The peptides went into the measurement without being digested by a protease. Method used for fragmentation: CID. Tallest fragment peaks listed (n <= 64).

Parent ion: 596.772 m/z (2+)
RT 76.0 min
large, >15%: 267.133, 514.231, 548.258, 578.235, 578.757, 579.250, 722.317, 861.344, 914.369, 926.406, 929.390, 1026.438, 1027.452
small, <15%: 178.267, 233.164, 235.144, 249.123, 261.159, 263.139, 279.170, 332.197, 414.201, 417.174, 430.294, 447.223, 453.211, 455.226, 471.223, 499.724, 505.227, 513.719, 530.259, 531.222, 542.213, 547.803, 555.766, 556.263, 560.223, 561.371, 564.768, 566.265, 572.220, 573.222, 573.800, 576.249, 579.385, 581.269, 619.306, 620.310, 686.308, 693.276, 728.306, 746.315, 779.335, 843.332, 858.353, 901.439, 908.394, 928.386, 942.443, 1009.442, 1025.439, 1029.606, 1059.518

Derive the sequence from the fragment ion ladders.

The precursor at m/z 596.772, charge 2+, has a neutral mass of 1191.529 Da.

y series, reading in from the C-terminus, initial value water plus a proton (19.018):
y2 267.133: +248.115 = a mass that would fit F + T
y3 414.201: +147.068 = F
y4 471.223: +57.022 = G
y6 746.315: +275.092 = a mass that would fit M(+15.99) + Q
y7 861.344: +115.029 = D
End of the y ladder to MH+: 331.19 = residues left unassigned

b series | from N-terminus | start H+ (1.007):
b2 261.159: +260.152 = a mass that would fit F + L/I
b3 332.197: +71.038 = A
b4 447.223: +115.026 = D
b6 722.317: +275.094 = a mass that would fit M(+15.99) + Q
b7 779.335: +57.018 = G
b8 926.406: +147.071 = F
b9 1027.452: +101.046 = T
Remainder from the last b ion to MH+ minus water: 147.07 = F

These steps get as far as [260.152]AD[275.094]GFTF, leaving the gaps open.

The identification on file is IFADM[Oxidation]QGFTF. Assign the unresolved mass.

IF weighs 260.152, for the gap of 260.152.
M[Oxidation]Q weighs 275.094, for the gap of 275.094.
The whole peptide comes to 1191.527 Da, against 1191.529 measured.

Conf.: 99%
Ions assigned:
| m/z | ion |
|---|---|
| 233.164 | a2 |
| 249.123 | y2-H2O |
| 261.159 | b2 |
| 267.133 | y2 |
| 332.197 | b3 |
| 414.201 | y3 |
| 447.223 | b4 |
| 453.211 | y4-H2O |
| 471.223 | y4 |
| 530.259 | b5-CH4SO |
| 564.768 | parent-CH4SO^2+ |
| 576.249 | b5-H2O |
| 581.269 | y5-H2O |
| 722.317 | b6 |
| 728.306 | y6-H2O |
| 746.315 | y6 |
| 779.335 | b7 |
| 843.332 | y7-H2O |
| 861.344 | y7 |
| 908.394 | b8-H2O |
| 914.369 | y8-H2O |
| 926.406 | b8 |
| 1009.442 | b9-H2O |
| 1027.452 | b9 |